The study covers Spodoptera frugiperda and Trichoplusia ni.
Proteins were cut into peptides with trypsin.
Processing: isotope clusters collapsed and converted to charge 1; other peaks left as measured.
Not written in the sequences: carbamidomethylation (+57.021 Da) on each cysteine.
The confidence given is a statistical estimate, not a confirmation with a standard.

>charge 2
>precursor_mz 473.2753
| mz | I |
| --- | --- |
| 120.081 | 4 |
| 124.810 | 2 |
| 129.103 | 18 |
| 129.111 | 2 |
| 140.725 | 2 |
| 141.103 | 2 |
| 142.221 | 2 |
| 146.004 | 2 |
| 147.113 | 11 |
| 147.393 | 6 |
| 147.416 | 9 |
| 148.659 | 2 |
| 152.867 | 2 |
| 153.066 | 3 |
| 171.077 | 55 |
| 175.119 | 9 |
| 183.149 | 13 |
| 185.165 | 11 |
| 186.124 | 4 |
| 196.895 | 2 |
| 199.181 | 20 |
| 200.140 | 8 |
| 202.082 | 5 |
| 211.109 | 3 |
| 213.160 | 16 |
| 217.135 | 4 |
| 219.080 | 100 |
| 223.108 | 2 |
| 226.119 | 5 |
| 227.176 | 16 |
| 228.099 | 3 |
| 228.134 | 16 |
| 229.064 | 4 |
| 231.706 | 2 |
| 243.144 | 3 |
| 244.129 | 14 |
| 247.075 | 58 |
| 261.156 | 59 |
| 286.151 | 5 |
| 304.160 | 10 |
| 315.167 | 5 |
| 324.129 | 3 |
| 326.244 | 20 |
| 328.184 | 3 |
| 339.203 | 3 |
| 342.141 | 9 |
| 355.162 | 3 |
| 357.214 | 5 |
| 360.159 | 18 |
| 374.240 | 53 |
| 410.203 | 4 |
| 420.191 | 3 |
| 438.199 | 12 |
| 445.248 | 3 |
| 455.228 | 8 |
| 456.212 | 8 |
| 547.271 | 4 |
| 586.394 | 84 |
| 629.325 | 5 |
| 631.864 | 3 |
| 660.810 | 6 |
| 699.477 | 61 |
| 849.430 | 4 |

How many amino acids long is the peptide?
A total of 8 residues.

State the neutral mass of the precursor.
Computed: 944.536 Da. Method: (m/z − 1.00728) × 2.

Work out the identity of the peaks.
  129.103 y1-H2O
  147.113 y1
  185.165 int LV-CO
  199.181 int IL-CO
  200.140 int LN-CO
  213.160 int LV
  219.080 a2
  227.176 int IL
  228.134 int LN
  229.064 b2-H2O
  243.144 y2-H2O
  244.129 y2-NH3
  247.075 b2
  261.156 y2
  326.244 int ILV
  357.214 y3-NH3
  360.159 b3
  374.240 y3
  455.228 b4-H2O
  586.394 y5
  699.477 y6

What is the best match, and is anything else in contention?
* DMILVLNK | 95%

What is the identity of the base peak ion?
Peak at m/z 219.080, assigned a2: the first 2 residues (DM), charge 1+, minus CO.

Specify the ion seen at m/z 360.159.
m/z 360.159 = b3; the first 3 residues (DMI), charge 1+.